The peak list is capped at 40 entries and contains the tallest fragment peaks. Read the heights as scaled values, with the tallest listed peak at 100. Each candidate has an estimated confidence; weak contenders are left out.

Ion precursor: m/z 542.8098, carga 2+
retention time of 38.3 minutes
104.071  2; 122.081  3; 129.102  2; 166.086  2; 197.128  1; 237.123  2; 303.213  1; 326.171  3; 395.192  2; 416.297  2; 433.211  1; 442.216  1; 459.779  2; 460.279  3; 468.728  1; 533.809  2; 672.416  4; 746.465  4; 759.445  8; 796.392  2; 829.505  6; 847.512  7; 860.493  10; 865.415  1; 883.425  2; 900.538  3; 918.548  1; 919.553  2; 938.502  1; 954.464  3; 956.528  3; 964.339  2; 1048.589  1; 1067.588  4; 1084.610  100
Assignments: 303.21 (y2) | 416.30 (y3) | 672.42 (y5) | 759.45 (y6) | 860.49 (y7) | 326.17 (b3) | 938.50 (b8) | 129.10 (y1-H2O) | 395.19 (b4-H2O) | 197.13 (a2) | 1084.61 (precursor)
Rank 1: (pyro)-QITSQQLRK (99%)
Chemical formula: C46H81N15O15; Mass error: +1.3 ppm; Share of listed intensity explained: 69%; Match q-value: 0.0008; Protein: DNA polymerase kappa (POLK, Q9UBT6); Location: 73-81; Observed mass: 1083.605 Da; Residues the ladder does not order: Q1-I2

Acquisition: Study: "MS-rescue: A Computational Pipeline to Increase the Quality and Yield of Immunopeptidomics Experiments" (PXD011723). Derived from Homo sapiens. Conditions of this sample: strain: Jurkat; material: cells; health: T-cell acute lymphoblastic leukemia; treatment: lysis with sodium deoxycholate; dose: 0.25% (w/v); extract: HLA class I immunoprecipitation (W6/32); fraction: pooled odd fractions. The peptides were measured without protease digestion. Instrument for these spectra: Orbitrap Fusion Lumos.